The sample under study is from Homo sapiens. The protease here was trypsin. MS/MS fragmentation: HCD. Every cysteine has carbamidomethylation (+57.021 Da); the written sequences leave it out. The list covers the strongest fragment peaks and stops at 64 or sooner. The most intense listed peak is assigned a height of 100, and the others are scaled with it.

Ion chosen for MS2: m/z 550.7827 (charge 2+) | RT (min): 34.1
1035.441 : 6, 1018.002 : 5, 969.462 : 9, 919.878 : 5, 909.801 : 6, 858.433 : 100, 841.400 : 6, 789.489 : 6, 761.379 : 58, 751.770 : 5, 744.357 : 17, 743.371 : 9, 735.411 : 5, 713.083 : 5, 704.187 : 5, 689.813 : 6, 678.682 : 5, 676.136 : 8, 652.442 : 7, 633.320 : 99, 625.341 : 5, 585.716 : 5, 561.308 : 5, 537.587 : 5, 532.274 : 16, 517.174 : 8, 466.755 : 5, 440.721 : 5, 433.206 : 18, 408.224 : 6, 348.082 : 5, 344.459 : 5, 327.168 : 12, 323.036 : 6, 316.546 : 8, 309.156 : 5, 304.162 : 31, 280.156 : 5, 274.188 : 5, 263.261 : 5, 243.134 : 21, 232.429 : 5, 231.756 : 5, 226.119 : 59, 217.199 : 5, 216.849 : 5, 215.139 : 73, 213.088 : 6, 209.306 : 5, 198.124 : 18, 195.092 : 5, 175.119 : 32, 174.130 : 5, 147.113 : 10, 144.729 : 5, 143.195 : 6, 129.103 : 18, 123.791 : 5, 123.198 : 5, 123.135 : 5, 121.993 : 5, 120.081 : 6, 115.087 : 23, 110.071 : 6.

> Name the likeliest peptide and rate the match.
LEPQTVEER, 0.99

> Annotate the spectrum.
y_1 175.119 | PQ-28 internal 198.124 | a_2 215.139 | PQ internal 226.119 | b_2 243.134 | y_2 304.162 | PQT-18 internal 309.156 | PQT internal 327.168 | y_3 433.206 | y_4 532.274 | y_5 633.320 | y_6-18 743.371 | y_6-17 744.357 | y_6 761.379 | y_7-17 841.400 | y_7 858.433 | y_8-18 969.462

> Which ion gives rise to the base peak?
The peak at m/z 858.433 is the ion y_7, which here means the last 7 residues (PQTVEER), charge 1+.

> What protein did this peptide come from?
Obscurin (OBSCN, Q5VST9), residues 1994 to 2002.